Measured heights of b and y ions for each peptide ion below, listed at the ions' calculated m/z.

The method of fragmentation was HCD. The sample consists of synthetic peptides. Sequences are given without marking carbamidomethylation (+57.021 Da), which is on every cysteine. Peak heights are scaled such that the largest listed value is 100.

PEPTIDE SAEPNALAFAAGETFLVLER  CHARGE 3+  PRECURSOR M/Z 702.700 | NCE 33
159.076	49	b2
175.119	57	y1
288.119	25	b3
304.162	22	y2
385.172	4	b4
417.246	38	y3
439.261	7	y7++
516.314	79	y4
570.252	16	b6
629.398	86	y5
683.336	15	b7
754.373	46	b8
776.466	69	y6
877.514	61	y7
901.441	16	b9
972.479	9	b10
1006.557	23	y8
1043.516	7	b11
1063.578	100	y9
1134.615	49	y10
1205.652	25	y11
1352.721	13	y12
1423.758	12	y13

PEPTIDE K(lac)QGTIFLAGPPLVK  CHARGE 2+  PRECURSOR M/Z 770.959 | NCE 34
147.113	25	y1
246.181	12	y2
329.182	77	b2
359.265	3	y3
386.203	21	b3
456.318	18	y4
487.251	17	b4
553.371	100	y5
610.392	78	y6
681.429	59	y7
747.404	4	b6
794.513	35	y8
941.582	77	y9
988.546	5	b9
1054.666	40	y10
1155.714	13	y11
1212.735	93	y12
1340.794	9	y13

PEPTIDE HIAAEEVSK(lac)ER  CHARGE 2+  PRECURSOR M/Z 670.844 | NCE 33
175.119	18	y1
251.150	35	b2
304.162	1	y2
322.187	6	b3
393.224	2	b4
591.310	2	y4
690.378	4	y5
819.421	5	y6
948.463	9	y7
1019.500	19	y8
1090.537	100	y9
1203.622	18	y10